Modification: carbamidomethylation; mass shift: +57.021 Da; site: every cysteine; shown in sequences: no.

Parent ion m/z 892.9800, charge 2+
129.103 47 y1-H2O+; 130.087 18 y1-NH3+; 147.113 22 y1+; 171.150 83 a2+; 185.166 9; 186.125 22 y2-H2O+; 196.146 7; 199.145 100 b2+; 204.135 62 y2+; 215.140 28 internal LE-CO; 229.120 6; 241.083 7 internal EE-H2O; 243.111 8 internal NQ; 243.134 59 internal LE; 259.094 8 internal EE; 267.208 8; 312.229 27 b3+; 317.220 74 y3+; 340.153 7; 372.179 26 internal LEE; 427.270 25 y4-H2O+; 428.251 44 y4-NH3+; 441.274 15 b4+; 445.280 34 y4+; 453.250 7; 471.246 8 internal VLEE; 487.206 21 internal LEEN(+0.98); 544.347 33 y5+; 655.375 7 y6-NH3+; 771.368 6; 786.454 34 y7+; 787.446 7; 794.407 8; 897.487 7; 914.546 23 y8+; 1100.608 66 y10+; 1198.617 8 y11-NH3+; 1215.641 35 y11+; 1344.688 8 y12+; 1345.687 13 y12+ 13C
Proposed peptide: VVLEEN(+0.98)GEKNQVQLGK (confidence 0.99)
Elemental formula: C76H129N21O28 | Error: +7.8 ppm | Explained intensity: 93% | Backbone bonds with an ion: 12 of 15 | Protein: Spindle assembly abnormal protein 6 homolog (SASS6, Q6UVJ0) | Protein positions: 353-368 | Species: Homo sapiens | Precursor neutral mass: 1783.945 Da | Order not fixed by the main ion series: G7-E8, N10-Q11

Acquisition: Organism: Homo sapiens. The peptides result from digestion with trypsin. Fragmented by HCD.